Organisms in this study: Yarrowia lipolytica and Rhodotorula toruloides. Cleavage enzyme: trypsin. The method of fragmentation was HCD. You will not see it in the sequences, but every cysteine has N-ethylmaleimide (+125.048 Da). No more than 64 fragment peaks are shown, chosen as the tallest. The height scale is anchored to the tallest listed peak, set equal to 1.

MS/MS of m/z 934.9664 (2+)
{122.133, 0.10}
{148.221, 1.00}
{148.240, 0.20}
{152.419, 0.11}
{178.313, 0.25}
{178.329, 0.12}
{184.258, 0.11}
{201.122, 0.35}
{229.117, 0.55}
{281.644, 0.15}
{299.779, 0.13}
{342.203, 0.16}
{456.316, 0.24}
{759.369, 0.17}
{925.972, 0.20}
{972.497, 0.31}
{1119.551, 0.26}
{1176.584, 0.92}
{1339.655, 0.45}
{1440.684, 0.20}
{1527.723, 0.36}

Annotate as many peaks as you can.
456.316: y4
972.497: y9
1119.551: y10
1176.584: y11
1339.655: y12
1440.684: y13
1527.723: y14
229.117: b2
342.203: b3
201.122: a2

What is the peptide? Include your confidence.
- DLLSTYGFDGENTPIVK (confidence 99%)

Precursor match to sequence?
Calculated m/z 934.9675 implies an error of -1.1 ppm.